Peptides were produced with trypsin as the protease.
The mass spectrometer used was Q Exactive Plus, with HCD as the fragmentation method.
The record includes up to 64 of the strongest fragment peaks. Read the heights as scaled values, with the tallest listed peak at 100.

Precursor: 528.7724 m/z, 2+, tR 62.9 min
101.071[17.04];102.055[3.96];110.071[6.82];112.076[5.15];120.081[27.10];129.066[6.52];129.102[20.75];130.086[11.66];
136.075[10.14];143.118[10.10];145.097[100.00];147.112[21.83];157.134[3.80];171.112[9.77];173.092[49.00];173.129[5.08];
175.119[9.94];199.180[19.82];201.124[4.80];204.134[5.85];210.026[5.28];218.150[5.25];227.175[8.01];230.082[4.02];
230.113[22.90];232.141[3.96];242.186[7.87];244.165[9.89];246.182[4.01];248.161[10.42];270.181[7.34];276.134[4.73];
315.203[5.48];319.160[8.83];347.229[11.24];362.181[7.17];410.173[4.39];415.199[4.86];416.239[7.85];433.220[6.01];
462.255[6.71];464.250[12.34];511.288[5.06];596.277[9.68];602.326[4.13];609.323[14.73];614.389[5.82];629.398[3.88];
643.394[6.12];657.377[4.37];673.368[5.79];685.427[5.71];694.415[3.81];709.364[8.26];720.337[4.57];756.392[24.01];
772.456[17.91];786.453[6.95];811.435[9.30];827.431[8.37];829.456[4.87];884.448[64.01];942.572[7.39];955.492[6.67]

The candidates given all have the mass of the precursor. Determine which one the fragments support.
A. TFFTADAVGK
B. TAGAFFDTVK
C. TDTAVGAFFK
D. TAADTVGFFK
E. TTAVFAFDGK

TAGAFFDTVK, listed as B. Compare the matched b and y ions: 3 for A, 11 for B, 2 for C, 4 for D and 4 for E.

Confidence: very strong, 99%
Matched peaks: y1 at 147.112; y2 at 246.182; y3 at 347.229; y4 at 462.255; y5 at 609.323; y6 at 756.392; y7 at 827.431; y8 at 884.448; y9 at 955.492; b2 at 173.092; b3 at 230.113; y1-H2O at 129.102; y1-NH3 at 130.086; a2 at 145.097; int(AG-CO) at 101.071; int(AG) at 129.066; int(TV-CO) at 173.129; int(TV) at 201.124; int(GAF) at 276.134; int(FFD) at 410.173; imm(F) at 120.081